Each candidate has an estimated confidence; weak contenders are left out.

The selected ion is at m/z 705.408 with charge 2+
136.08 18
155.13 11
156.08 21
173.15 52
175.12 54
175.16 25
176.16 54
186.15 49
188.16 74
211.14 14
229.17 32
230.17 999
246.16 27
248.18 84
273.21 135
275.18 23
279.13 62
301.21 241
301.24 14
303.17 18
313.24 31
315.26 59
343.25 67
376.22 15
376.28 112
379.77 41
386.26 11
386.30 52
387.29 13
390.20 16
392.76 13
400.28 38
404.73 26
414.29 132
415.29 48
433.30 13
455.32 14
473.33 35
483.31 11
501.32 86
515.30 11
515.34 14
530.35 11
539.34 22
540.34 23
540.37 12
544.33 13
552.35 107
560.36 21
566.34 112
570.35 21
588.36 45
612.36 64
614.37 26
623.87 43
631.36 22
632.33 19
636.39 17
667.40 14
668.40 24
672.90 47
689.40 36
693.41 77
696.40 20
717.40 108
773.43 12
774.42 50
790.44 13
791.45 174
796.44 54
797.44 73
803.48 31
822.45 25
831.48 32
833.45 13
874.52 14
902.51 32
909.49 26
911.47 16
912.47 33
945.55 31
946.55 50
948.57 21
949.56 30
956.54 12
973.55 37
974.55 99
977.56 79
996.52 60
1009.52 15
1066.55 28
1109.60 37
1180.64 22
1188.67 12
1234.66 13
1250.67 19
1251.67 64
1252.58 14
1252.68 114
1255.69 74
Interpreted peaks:
279.13,y2
636.39,y3
693.41,y4
822.45,y5
909.49,y6
996.52,y7
1109.60,y8
301.21,b1
414.29,b2
501.32,b3
588.36,b4
717.40,b5
774.42,b6
566.34,b7^2
483.31,b3-18
570.35,b4-18
273.21,a1
386.30,a2
473.33,a3
560.36,a4
689.40,a5
696.40,parent-18^2
544.33,EGK[TMT6plex] internal
631.36,SEGK[TMT6plex] internal
136.08,imm. Y
230.17,cleaved tag
First choice: [TMT6plex]-ALSSEGK[TMT6plex]PY
Match confidence: 99%
Other possibilities: none close
Modified residues: a TMT 6/10/11-plex tag on the N-terminus and a TMT 6/10/11-plex tag on K7
Theoretical neutral mass: 1408.7968 Da
Share of listed intensity explained: 47%
Bonds covered: 7 of 8
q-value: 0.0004
Protein match: Spectrin alpha chain, non-erythrocytic 1 (Sptan1, P16546)
Location: 2415-2423
Organism: Mus musculus
Precursor neutral mass: 1408.801 Da

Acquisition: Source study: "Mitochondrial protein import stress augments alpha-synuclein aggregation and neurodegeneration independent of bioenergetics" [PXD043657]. This one is from Mus musculus. Experimental condition: material: spinal cord, Triton X-100 insoluble fraction; extract: 0.5% Triton X-100 insoluble fraction. Proteins were cut into peptides with trypsin. Instrument: Orbitrap Fusion Lumos.